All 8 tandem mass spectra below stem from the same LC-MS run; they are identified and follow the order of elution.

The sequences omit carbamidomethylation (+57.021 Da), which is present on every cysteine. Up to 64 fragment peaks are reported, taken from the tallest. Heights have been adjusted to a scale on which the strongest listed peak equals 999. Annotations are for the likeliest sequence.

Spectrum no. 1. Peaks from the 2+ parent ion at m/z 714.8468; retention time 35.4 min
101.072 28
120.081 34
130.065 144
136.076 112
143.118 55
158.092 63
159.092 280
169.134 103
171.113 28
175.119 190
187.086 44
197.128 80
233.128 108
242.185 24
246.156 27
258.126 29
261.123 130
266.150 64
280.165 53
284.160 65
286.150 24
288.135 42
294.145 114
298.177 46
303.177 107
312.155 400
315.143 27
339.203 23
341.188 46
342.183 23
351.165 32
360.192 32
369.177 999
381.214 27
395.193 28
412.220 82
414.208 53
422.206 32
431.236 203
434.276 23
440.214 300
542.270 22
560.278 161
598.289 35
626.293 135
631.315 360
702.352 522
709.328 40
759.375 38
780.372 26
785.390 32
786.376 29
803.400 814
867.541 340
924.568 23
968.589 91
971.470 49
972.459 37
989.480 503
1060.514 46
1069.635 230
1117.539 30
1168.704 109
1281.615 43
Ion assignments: 175.12 (y1+ +R), 246.16 (y2+ +A), 303.18 (y3+ +G), 431.24 (y4+ +Q), 560.28 (y5+ +E), 631.32 (y6+ +A), 702.35 (y7+ +A), 803.40 (y8+ +T), 989.48 (y9+ +W), 1060.51 (y10+ +A), 1117.54 (y11+ +G), 312.16 (b3+ +(pyro)-QSL), 369.18 (b4+ +G), 440.21 (b5+ +A), 626.29 (b6+ +W), 158.09 (y1-NH3+), 286.15 (y3-NH3+), 414.21 (y4-NH3+), 542.27 (y5-H2O+), 785.39 (y8-H2O+), 786.38 (y8-NH3+), 971.47 (y9-H2O+), 972.46 (y9-NH3+), 294.15 (b3-H2O+), 351.17 (b4-H2O+), 422.21 (b5-H2O+), 709.33 (b7-H2O+), 780.37 (b8-H2O+), 284.16 (a3+), 412.22 (a5+), 143.12 (int(LG-CO)), 171.11 (int(LG)), 288.14 (int(WT)), 315.14 (int(GAW)), 101.07 (Q immonium), 159.09 (W immonium)
Rank 1: (pyro)-QSLGAWTAAEQGAR (99%)
Molecular formula: C61H93N19O21; Mass error: -0.2 ppm
Looks chimeric with: YPVTTPLQAGLLR (2+, m/z 714.91): 261.12 (b2+), 360.19 (b3+), 867.54 (y8+), 968.59 (y9+), 1069.64 (y10+), 1168.70 (y11+)

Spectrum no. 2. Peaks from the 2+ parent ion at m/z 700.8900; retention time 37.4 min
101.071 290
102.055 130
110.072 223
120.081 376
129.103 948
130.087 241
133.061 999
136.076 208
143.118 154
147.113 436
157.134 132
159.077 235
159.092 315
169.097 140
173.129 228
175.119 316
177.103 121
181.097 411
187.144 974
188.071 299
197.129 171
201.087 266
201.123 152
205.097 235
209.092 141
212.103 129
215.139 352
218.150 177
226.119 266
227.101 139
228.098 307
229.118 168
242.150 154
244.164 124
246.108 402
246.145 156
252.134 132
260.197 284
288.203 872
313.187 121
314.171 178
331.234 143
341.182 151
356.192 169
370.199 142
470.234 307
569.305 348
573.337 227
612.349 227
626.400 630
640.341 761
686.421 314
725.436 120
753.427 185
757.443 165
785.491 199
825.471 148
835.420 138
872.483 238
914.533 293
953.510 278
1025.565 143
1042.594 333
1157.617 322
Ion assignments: 147.11 (y1+ +K), 218.15 (y2+ +A), 331.23 (y3+ +L), 573.34 (y5+ +NQ), 686.42 (y6+ +I), 785.49 (y7+ +V), 914.53 (y8+ +E), 1042.59 (y9+ +Q), 159.08 (b2+ +TG), 246.11 (b3+ +S), 129.10 (y1-H2O+), 130.09 (y1-NH3+), 201.12 (y2-NH3+), 1025.57 (y9-NH3+), 228.10 (b3-H2O+), 341.18 (b4-H2O+), 313.19 (int(QLA)), 356.19 (int(INQ)), 101.07 (Q immonium), 102.06 (E immonium)
Rank 1: TGSLQEVINQLAK (99%)
Molecular formula: C60H105N17O21; Mass error: -1.2 ppm

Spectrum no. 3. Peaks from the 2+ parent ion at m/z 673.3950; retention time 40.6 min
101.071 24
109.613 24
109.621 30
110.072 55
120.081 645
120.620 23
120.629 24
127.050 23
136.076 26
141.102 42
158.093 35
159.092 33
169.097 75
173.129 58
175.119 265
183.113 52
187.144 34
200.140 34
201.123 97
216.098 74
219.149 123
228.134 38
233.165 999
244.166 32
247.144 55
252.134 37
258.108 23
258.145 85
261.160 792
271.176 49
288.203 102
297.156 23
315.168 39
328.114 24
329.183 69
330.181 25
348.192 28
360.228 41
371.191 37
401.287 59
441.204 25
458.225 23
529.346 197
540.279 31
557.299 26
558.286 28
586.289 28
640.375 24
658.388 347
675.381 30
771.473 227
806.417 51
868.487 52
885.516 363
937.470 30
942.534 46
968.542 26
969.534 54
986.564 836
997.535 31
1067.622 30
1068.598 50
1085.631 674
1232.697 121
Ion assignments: 175.12 (y1+ +R), 288.20 (y2+ +I), 401.29 (y3+ +I), 529.35 (y4+ +Q), 658.39 (y5+ +E), 771.47 (y6+ +L), 885.52 (y7+ +N), 986.56 (y8+ +T), 1085.63 (y9+ +V), 1232.70 (y10+ +F), 261.16 (b2+ +IF), 360.23 (b3+ +V), 158.09 (y1-NH3+), 271.18 (y2-NH3+), 640.38 (y5-H2O+), 868.49 (y7-NH3+), 969.53 (y8-NH3+), 1067.62 (y9-H2O+), 1068.60 (y9-NH3+), 558.29 (b5-NH3+), 233.17 (a2+), 173.13 (int(VT-CO)), 183.11 (int(VT-H2O)), 200.14 (int(NL-CO)), 201.12 (int(VT)), 216.10 (int(TN)), 219.15 (int(FV-CO)), 228.13 (int(NL)), 247.14 (int(FV)), 258.11 (int(EQ)), 297.16 (int(VTN-H2O)), 315.17 (int(VTN)), 329.18 (int(TNL)), 330.18 (int(FVT-H2O)), 348.19 (int(FVT)), 371.19 (int(LEQ)), 458.23 (int(TNLE)), 101.07 (Q immonium), 120.08 (F immonium)
Rank 1: IFVTNLEQIIR (99%)
Molecular formula: C62H104N16O17; Mass error: -0.8 ppm

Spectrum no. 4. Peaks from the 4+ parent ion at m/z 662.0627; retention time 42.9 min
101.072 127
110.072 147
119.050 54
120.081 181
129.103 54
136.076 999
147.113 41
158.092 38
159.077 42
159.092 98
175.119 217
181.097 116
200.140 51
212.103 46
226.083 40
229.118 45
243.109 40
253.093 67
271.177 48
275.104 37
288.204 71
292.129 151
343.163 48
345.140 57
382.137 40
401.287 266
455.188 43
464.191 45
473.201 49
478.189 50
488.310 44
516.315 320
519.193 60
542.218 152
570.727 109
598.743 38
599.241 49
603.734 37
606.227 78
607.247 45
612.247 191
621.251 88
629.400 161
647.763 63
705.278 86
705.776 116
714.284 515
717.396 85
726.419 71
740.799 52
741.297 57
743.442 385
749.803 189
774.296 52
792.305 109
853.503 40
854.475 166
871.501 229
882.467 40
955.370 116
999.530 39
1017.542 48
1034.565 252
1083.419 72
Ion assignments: 175.12 (y1+ +R), 288.20 (y2+ +L), 401.29 (y3+ +I), 516.32 (y4+ +D), 629.40 (y5+ +I), 743.44 (y6+ +N), 871.50 (y7+ +Q), 1034.57 (y8+ +Y), 253.09 (b2+ +HD), 382.14 (b3+ +E), 519.19 (b4+ +H), 606.23 (b5+ +S), 792.31 (b6+ +W), 955.37 (b7+ +Y), 478.19 (b7++), 1083.42 (b8+ +Q), 542.22 (b8++), 570.73 (b9++ +G), 621.25 (b10++ +T), 714.28 (b12++ +AD), 749.80 (b13++ +A), 158.09 (y1-NH3+), 271.18 (y2-NH3+), 726.42 (y6-NH3+), 854.48 (y7-NH3+), 1017.54 (y8-NH3+), 774.30 (b6-H2O+), 612.25 (b10-H2O++), 647.76 (b11-H2O++), 705.28 (b12-H2O++), 705.78 (b12-NH3++), 740.80 (b13-H2O++), 741.30 (b13-NH3++), 159.08 (int(GT)), 229.12 (int(ID)), 243.11 (int(QN)), 292.13 (int(YQ)), 343.16 (int(NID)), 345.14 (int(GTAD)), 101.07 (Q immonium), 110.07 (H immonium), 136.08 (Y immonium), 159.09 (W immonium)
Rank 1: HDEHSWYQGTADAIYQNIDILR (99%)
Molecular formula: C117H169N33O38; Mass error: -3.4 ppm

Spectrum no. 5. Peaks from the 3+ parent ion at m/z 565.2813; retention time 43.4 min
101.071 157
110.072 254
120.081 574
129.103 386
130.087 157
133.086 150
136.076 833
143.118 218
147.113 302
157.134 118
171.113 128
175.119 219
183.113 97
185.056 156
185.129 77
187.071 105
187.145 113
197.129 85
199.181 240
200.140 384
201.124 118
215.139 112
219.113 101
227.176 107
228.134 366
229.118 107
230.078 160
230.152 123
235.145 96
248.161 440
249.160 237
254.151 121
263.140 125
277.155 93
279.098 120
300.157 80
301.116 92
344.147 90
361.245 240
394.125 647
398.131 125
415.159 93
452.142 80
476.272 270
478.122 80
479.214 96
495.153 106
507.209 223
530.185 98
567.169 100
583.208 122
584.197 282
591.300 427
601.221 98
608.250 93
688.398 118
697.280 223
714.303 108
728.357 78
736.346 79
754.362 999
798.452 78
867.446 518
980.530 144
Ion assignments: 147.11 (y1+ +K), 248.16 (y2+ +T), 361.25 (y3+ +L), 476.27 (y4+ +D), 591.30 (y5+ +D), 754.36 (y6+ +Y), 867.45 (y7+ +I), 980.53 (y8+ +I), 230.08 (b2+ +DN), 415.16 (b4+ +GQ), 530.19 (b5+ +D), 601.22 (b6+ +A), 714.30 (b7+ +L), 129.10 (y1-H2O+), 130.09 (y1-NH3+), 230.15 (y2-H2O+), 736.35 (y6-H2O+), 398.13 (b4-NH3+), 583.21 (b6-H2O+), 584.20 (b6-NH3+), 697.28 (b7-NH3+), 157.13 (int(AL-CO)), 185.13 (int(AL)), 187.07 (int(DA)), 187.15 (int(LT-CO)), 197.13 (int(LT-H2O)), 199.18 (int(LI-CO)), 201.12 (int(DL-CO)), 215.14 (int(LT)), 227.18 (int(LI)), 229.12 (int(DL)), 249.16 (int(IY-CO)), 277.16 (int(IY)), 279.10 (int(YD)), 300.16 (int(DAL)), 301.12 (int(GQD)), 344.15 (int(DDL)), 394.13 (int(YDD)), 507.21 (int(IYDD)), 101.07 (Q immonium), 136.08 (Y immonium)
Rank 1: DNGQDALIIYDDLTK (99%)
Molecular formula: C73H116N18O28; Mass error: +0.8 ppm; Source protein: ATP synthase subunit alpha (atpA, A0A291IDL5)

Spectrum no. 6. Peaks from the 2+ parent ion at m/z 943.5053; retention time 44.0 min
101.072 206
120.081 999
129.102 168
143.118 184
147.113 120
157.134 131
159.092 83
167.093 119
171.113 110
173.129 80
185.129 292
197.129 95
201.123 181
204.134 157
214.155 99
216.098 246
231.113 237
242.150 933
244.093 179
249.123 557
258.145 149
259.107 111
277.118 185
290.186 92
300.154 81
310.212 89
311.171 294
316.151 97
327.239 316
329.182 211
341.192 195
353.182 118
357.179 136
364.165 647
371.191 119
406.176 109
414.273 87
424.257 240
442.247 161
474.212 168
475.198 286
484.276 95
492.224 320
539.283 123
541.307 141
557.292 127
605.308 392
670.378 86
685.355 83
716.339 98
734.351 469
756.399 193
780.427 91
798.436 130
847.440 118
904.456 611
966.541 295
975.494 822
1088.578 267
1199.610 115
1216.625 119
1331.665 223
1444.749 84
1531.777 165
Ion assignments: 147.11 (y1+ +K), 204.13 (y2+ +G), 364.17 (y3+ +C), 492.22 (y4+ +Q), 605.31 (y5+ +L), 734.35 (y6+ +E), 847.44 (y7+ +I), 904.46 (y8+ +G), 975.49 (y9+ +A), 1088.58 (y10+ +I), 1331.67 (y12+ +DQ), 1444.75 (y13+ +L), 1531.78 (y14+ +S), 185.13 (b2+ +LA), 242.15 (b3+ +G), 670.38 (b7+), 798.44 (b8+ +Q), 129.10 (y1-H2O+), 474.21 (y4-H2O+), 475.20 (y4-NH3+), 716.34 (y6-H2O+), 1199.61 (y11-NH3+), 424.26 (b5-H2O+), 780.43 (b8-H2O+), 157.13 (a2+), 214.16 (a3+), 143.12 (int(GL-CO)), 171.11 (int(GL)), 173.13 (int(LS-CO)), 201.12 (int(LS)), 216.10 (int(DQ-CO)), 244.09 (int(DQ)), 258.15 (int(GLS)), 300.15 (int(GIE)), 316.15 (int(SLD)), 329.18 (int(AGLS)), 353.18 (int(ELQ-H2O)), 357.18 (int(LDQ)), 371.19 (int(ELQ)), 484.28 (int(IELQ)), 101.07 (Q immonium)
Rank 1: LAGLSLDQIAGIELQCGK (99%)
Molecular formula: C81H140N22O27S; Mass error: -1.0 ppm

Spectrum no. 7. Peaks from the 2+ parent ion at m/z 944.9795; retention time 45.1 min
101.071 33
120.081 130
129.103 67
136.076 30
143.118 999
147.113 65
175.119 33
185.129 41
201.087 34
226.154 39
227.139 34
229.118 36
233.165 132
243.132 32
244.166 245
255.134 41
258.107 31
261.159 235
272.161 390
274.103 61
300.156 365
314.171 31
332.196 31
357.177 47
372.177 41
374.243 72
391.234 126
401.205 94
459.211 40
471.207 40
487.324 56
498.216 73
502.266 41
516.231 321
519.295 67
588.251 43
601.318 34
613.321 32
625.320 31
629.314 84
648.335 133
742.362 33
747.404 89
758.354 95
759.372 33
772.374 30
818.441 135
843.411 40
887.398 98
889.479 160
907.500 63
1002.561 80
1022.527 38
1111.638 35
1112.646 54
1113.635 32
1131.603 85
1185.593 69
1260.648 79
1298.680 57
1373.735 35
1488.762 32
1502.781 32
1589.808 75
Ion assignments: 175.12 (y1+ +R), 907.50 (y8+), 1022.53 (y9+ +D), 1185.59 (y10+ +Y), 1298.68 (y11+ +L), 1502.78 (y13+ +GF), 274.10 (b3+ +TGD), 889.48 (y8-H2O+), 101.07 (Q immonium), 120.08 (F immonium), 136.08 (Y immonium)
Rank 1: TGDLGFLYDGQLYITGR (90%)
Molecular formula: C86H129N21O27; Mass error: +4.1 ppm; Source protein: Amino acid adenylation domain-containing protein (A1356_02510, A0AA91D9R0)

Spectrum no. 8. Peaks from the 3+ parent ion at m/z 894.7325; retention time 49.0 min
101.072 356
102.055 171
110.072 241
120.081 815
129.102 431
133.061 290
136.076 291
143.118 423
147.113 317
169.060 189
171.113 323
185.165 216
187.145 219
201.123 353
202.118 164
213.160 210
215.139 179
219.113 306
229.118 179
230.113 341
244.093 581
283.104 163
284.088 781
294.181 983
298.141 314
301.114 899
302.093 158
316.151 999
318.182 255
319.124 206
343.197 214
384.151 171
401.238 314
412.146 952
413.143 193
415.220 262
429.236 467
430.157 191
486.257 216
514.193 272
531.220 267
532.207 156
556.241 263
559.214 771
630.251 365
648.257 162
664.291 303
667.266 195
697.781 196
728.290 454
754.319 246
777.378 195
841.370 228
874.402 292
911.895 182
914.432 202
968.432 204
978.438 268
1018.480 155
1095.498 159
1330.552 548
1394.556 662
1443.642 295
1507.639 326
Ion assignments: 147.11 (y1+ +K), 294.18 (y2+ +F), 556.24 (y4+ +M(ox)D), 728.29 (y6+ +GD), 841.37 (y7+ +L), 978.44 (y8+ +H), 1394.56 (y12+), 697.78 (y12++), 1507.64 (y13+ +L), 754.32 (y13++), 911.90 (y16++ +SDI), 968.43 (y17++ +L), 302.09 (b3+ +EGD), 430.16 (b4+ +Q), 648.26 (b6+ +FA), 129.10 (y1-H2O+), 664.29 (y6-CH4SO+), 777.38 (y7-CH4SO+), 914.43 (y8-CH4SO+), 1330.55 (y12-CH4SO+), 1443.64 (y13-CH4SO+), 169.06 (b2-H2O+), 284.09 (b3-H2O+), 412.15 (b4-H2O+), 559.21 (b5-H2O+), 630.25 (b6-H2O+), 102.06 (a1+), 143.12 (int(AV-CO)), 171.11 (int(AV)), 185.17 (int(VL-CO)), 201.12 (int(LS)), 213.16 (int(VL)), 219.11 (int(FA)), 229.12 (int(DI)), 244.09 (int(DQ)), 298.14 (int(LSD-H2O)), 301.11 (int(GDQ)), 316.15 (int(LSD)), 318.18 (int(FAV)), 415.22 (int(VLSD)), 429.24 (int(LSDI)), 101.07 (Q immonium), 110.07 (H immonium), 120.08 (F immonium)
Rank 1: EGDQFAVLSDILGDEDHLGDM(ox)DFK (99%)
Molecular formula: C115H172N28O44S; Mass error: -1.7 ppm; Source protein: Polyribonucleotide nucleotidyltransferase (pnp, A0A291IL37)

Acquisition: The sample analysed here came from Methylomonas sp. Recorded for this sample: strain: DH-1; material: cells; medium: nitrate mineral salts medium with 20% methane. Protein digestion was performed with trypsin. Note that the data were acquired on Q Exactive Plus with HCD fragmentation.